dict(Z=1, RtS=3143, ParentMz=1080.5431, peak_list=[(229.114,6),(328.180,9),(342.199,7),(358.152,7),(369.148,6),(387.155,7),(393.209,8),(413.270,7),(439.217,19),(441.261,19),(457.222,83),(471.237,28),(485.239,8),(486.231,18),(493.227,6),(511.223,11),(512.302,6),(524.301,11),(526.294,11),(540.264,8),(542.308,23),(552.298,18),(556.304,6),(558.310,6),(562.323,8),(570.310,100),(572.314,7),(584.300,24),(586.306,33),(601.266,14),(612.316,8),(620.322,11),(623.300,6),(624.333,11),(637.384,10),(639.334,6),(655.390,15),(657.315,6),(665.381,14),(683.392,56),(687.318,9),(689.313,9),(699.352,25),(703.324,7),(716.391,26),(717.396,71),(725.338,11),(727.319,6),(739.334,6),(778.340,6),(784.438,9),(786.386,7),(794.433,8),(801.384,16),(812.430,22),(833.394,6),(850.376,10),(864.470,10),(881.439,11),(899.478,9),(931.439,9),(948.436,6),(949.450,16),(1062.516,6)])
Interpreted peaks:
  328.180 internal IVD
  342.199 b3
  439.217 b4-18
  441.261 internal IVDL
  457.222 b4
  471.237 internal DLLE
  493.227 y4-18
  511.223 y4
  542.308 a5
  552.298 b5-18
  570.310 b5
  624.333 y5
  655.390 a6
  665.381 b6-18
  683.392 b6
  739.334 y6
  784.438 a7
  794.433 b7-18
  812.430 b7
  881.439 b8-18
  899.478 b8
  1062.516 prec-18
Proposed peptide: EIVDLLESY
ID confidence: almost certain
PTMs: none
Elemental formula: C49H77N9O18
Calculated mass: 1079.5387 Da
Error: -2.6 ppm
Share of listed intensity explained: 50%
Backbone bonds with an ion: 6 of 8
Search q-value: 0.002
Species: Homo sapiens
Stretches of unproven order: E1-V3

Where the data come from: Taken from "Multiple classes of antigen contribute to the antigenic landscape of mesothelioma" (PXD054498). The sample derives from Homo sapiens. Pleural effusion cells lysed; HLA class I complexes immunoprecipitated with W6/32 on Protein A resin, eluted with 10% acetic acid, filtered through a 5 kDa cutoff; Evosep One Whisper 20 SPD, timsTOF Pro 2 DDA with iRT peptides. Sample conditions: material: pleural effusion cells; clinical group: epithelioid malignant pleural mesothelioma; extract: HLA class I peptides (W6/32 immunoprecipitation). The peptides were analyzed without enzymatic digestion. The mass spectrometer was Bruker Daltonics timsTOF series.